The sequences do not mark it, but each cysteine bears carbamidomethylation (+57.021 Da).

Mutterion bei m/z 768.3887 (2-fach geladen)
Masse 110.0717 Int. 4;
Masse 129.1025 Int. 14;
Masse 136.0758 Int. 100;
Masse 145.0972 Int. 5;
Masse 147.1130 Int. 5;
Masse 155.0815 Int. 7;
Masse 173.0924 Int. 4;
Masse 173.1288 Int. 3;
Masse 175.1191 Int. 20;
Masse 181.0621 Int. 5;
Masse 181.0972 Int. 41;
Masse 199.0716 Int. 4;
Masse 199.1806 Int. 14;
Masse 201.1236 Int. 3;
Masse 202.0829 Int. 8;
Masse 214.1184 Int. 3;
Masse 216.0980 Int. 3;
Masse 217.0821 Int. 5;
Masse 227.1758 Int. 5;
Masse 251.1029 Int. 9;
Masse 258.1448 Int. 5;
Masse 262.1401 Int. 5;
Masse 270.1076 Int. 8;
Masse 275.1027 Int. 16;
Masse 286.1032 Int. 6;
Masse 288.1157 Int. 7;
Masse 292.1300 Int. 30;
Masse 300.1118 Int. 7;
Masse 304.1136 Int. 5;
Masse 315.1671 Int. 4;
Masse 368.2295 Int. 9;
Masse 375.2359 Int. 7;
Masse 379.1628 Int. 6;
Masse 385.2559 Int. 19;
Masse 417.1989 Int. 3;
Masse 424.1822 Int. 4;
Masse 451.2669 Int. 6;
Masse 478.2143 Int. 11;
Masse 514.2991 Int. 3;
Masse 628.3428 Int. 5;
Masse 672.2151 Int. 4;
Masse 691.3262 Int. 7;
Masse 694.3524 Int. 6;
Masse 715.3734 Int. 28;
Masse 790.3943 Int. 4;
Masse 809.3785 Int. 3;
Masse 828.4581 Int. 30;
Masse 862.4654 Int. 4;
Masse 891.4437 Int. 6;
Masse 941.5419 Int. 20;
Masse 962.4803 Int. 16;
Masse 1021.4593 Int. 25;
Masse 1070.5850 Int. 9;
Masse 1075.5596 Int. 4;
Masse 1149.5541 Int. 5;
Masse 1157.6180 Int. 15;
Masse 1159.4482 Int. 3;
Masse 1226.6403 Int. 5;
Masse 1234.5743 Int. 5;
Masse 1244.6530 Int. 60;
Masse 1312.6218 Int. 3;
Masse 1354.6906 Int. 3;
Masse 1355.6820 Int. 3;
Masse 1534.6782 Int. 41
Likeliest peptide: YQSSEIISNEPLR
Probability: 99%
Mods: none | Molecular formula: C66H106N18O24 | Theoretical neutral mass: 1534.7627 Da | Mass error: +0.1 ppm | Explained intensity: 60% | Neutral mass: 1534.763 Da | Residues whose order the peaks leave open: Y1-Q2, P11-L12
Assigned peaks:
| m/z | ion |
|---|---|
| 175.12 | y1 |
| 385.26 | y3 |
| 514.30 | y4 |
| 628.34 | y5 |
| 715.37 | y6 |
| 828.46 | y7 |
| 941.54 | y8 |
| 1070.59 | y9 |
| 1157.62 | y10 |
| 1244.65 | y11 |
| 292.13 | b2 |
| 379.16 | b3 |
| 368.23 | y3-NH3 |
| 1226.64 | y11-H2O |
| 1354.69 | y12-H2O |
| 1355.68 | y12-NH3 |
| 275.10 | b2-NH3 |
| 173.13 | internal IS-CO |
| 199.07 | internal SE-H2O |
| 199.18 | internal II-CO |
| 201.12 | internal IS |
| 202.08 | internal SN |
| 216.10 | internal QS |
| 217.08 | internal SE |
| 227.18 | internal II |
| 286.10 | internal SSE-H2O |
| 304.11 | internal SSE |
| 315.17 | internal ISN |
| 417.20 | internal SSEI |
| 136.08 | imm. Y |

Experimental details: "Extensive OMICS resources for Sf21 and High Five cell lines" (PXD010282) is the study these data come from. Organisms in this study: Spodoptera frugiperda and Trichoplusia ni. Recorded for this sample: strain: Sf21; material: cells; extract: tryptic peptides, high pH reversed-phase prefractionated; method: MaxQuant Andromeda peak list, HCD FTMS. Enzymatic digestion was performed using trypsin. Processing: isotope clusters collapsed and converted to charge 1; other peaks left as measured.